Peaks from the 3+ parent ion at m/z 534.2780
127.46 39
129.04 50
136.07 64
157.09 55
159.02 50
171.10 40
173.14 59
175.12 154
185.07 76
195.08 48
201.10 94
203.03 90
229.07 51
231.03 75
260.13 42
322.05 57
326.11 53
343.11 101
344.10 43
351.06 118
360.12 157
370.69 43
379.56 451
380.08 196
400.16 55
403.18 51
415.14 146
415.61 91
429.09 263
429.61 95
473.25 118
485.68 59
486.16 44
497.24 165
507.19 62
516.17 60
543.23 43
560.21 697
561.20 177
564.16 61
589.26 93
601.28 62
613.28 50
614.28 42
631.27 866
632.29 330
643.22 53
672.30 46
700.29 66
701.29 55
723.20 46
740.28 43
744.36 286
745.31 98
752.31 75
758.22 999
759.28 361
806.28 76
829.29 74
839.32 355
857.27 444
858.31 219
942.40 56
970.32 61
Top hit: GHRYEDVLASINAR (secure)
Mods: none
Bond coverage: 10 of 13
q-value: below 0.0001
Protein's organism: Trichodesmium erythraeum
Precursor neutral mass: 1599.812 Da
Order not fixed by the main ion series: G1-H2, Y4-E5, N12-A13
Matched peaks: 758.22 (b6), 631.27 (y6), 560.21 (y5), 379.56 (b6²⁺), 857.27 (b7), 759.28 (b6+i), 839.32 (b7-H2O), 632.29 (y6+i), 744.36 (y7), 429.09 (b7²⁺), 858.31 (b7+i), 561.20 (y5+i), 497.24 (b4-NH3), 360.12 (y3), 175.12 (y1), 351.06 (b3), 473.25 (y4), 343.11 (y3-NH3), 745.31 (y7+i), 136.07 (immonium Y), 970.32 (b8), 485.68 (b8²⁺), 322.05 (b5²⁺), 157.09 (y1-H2O), 643.22 (b5), 229.07 (y2-NH3), 613.28 (y6-H2O), 195.08 (b2), 740.28 (b6-H2O), 543.23 (y5-NH3)

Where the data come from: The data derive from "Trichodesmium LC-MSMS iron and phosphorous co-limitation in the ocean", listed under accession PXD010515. Sample source (organism): Trichodesmium erythraeum IMS101. The sample: strain: IMS101. Digestion was done with trypsin. The instrument in this experiment was Orbitrap Fusion. Low-resolution MS/MS; allow 0.5 m/z on fragment masses.